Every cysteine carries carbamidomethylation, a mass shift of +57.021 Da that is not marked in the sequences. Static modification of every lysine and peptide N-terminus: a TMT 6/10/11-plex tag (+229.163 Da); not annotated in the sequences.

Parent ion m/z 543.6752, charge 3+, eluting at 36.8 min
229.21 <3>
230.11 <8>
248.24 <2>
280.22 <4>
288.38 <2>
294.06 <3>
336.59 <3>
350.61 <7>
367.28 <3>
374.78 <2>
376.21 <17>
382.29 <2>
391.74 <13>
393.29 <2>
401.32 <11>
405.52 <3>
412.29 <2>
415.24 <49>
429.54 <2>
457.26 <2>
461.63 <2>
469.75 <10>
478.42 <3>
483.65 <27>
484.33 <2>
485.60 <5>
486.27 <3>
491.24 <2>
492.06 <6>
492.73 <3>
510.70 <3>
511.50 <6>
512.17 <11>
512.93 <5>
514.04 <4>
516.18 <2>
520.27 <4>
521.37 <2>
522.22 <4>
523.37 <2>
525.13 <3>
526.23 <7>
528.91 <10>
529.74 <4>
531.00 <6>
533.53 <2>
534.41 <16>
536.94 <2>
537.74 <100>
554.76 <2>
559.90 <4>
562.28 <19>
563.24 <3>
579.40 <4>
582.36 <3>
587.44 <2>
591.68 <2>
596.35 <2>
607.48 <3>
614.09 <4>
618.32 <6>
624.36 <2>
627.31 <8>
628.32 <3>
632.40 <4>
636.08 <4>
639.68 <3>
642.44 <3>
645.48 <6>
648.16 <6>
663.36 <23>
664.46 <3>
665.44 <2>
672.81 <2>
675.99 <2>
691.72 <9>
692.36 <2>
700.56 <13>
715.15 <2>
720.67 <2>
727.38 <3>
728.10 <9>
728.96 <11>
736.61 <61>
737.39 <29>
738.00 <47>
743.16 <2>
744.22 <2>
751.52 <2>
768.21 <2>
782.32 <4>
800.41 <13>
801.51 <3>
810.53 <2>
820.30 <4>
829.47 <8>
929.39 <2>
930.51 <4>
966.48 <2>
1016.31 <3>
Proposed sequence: KLEHTWK (confidence 0.99)
Modifications: only the fixed ones | Elemental formula: C68[13C]12H128N15[15N]3O17 | Theoretical neutral mass: 1628.0018 Da | Precursor error: +1.2 ppm | Backbone bonds with an ion: 6 of 6 | From protein: Phosphatidylinositol 4-phosphate 5-kinase type-1 gamma (PIP5K1C, O60331) | Species: Homo sapiens | Precursor neutral mass: 1628.004 Da
Assigned peaks: 376.21 -> y1; 562.28 -> y2; 663.36 -> y3; 800.41 -> y4; 929.39 -> y5; 587.44 -> b1; 700.56 -> b2; 829.47 -> b3; 415.24 -> b3++; 483.65 -> b4++; 534.41 -> b5++; 627.31 -> b6++; 391.74 -> y4-H2O++; 537.74 -> precursor-H2O+++; 563.24 -> y2 isotope; 664.46 -> y3 isotope

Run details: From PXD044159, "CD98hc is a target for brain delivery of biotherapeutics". The biological source of the sample is Homo sapiens. Proteins were digested with trypsin. Spectra from Orbitrap Fusion, fragmentation method CID. Expect fragment mass errors of up to 0.5 m/z.